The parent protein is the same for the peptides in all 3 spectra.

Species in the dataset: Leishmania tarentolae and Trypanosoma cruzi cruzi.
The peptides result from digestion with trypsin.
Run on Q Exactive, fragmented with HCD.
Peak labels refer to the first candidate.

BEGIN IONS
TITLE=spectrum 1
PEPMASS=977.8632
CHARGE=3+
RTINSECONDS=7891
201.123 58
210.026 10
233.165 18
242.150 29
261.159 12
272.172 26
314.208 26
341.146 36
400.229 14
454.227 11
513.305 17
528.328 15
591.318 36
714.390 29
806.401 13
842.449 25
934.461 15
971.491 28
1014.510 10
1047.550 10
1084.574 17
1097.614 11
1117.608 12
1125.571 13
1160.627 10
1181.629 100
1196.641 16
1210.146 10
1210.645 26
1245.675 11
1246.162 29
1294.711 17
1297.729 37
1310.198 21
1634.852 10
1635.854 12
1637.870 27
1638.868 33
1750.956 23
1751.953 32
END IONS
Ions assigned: 272.172 y(2) +PR; 400.229 y(3) +Q; 528.328 y(4) +K; 714.390 y(6) +GE; 842.449 y(7) +Q; 971.491 y(8) +E; 1084.574 y(9) +L; 1181.629 y(10) +P; 591.318 y(10) 2+; 1294.711 y(11) +L; 1634.852 y(14) +PQD; 1210.146 y(20) 2+; 201.123 b(2) +SL; 314.208 b(3) +L; 513.305 b(5) +QA; 1097.614 b(9); 1297.729 b(11) +VT; 1637.870 b(14) +PQD; 1750.956 b(15) +L; 242.150 LQ internal; 341.146 PQD internal; 454.227 PQDL internal; 1210.645 y(20) 2+ isotope; 1635.854 y(14) isotope; 1638.868 b(14) isotope; 1751.953 b(15) isotope
Candidate sequences:
  SLLQAWELRVTPQDLPLEQGEKQPR - 0.99

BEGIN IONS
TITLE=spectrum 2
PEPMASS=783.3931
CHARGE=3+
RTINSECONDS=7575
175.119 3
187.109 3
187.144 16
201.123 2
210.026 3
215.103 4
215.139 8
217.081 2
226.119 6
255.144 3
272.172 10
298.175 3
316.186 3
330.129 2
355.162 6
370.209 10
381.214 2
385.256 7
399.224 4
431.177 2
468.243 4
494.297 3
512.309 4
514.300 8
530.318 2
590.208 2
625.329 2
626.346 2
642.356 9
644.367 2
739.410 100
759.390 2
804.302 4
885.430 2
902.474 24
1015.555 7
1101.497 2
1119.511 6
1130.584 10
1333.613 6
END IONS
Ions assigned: 175.119 y(1) +R; 272.172 y(2) +P; 385.256 y(3) +L; 514.300 y(4) +E; 642.356 y(5) +Q; 739.410 y(6) +P; 370.209 y(6) 2+; 902.474 y(7) +Y; 1015.555 y(8) +L; 1130.584 y(9) +D; 215.139 b(2) +TL; 316.186 b(3) +T; 530.318 b(5) +TL; 644.367 b(6) +N; 759.390 b(7) +D; 1119.511 b(11); 1333.613 b(13) +VD; 255.144 y(2)-NH3; 625.329 y(5)-NH3; 298.175 b(3)-H2O; 399.224 b(4)-H2O; 512.309 b(5)-H2O; 626.346 b(6)-H2O; 885.430 b(9)-H2O; 1101.497 b(11)-H2O; 187.144 a(2); 187.109 DV-CO internal; 215.103 DV internal; 217.081 TD internal; 226.119 PQ internal; 330.129 DVD internal; 355.162 PQE internal; 431.177 TDVD internal; 468.243 PQEL internal
Candidate sequences:
  TLTTLNDGSTDVDLYPQELPR - 0.99

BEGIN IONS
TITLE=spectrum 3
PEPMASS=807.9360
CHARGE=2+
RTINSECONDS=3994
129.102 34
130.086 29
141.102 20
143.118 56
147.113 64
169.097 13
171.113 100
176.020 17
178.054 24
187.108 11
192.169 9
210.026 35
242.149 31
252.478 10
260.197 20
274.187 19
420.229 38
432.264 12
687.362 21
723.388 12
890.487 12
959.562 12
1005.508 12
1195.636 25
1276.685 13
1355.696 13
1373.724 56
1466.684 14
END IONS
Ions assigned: 147.113 y(1) +K; 260.197 y(2) +I; 420.229 y(3) +C(+57.02); 890.487 y(7); 1005.508 y(8) +D; 1276.685 y(11) +ASI; 1373.724 y(12) +P; 687.362 y(12) 2+; 171.113 b(2) +AV; 242.149 b(3) +A; 1195.636 b(12); 129.102 y(1)-H2O; 130.086 y(1)-NH3; 143.118 a(2); 141.102 AP-CO internal; 169.097 AP internal; 187.108 SV internal
Candidate sequences:
  AVAPASIDRQSVC(+57.02)IK - 0.99

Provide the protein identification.
Small ribosomal subunit protein mS29 (LtaPh_1200400, A0A640KGW8, Leishmania tarentolae).

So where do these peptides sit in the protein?
SLLQAWELRVTPQDLPLEQGEKQPR (219-243), AVAPASIDRQSVCIK (255-269), TLTTLNDGSTDVDLYPQELPR (309-329).

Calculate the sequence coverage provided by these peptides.
covered=61; length=500 residues; coverage=12%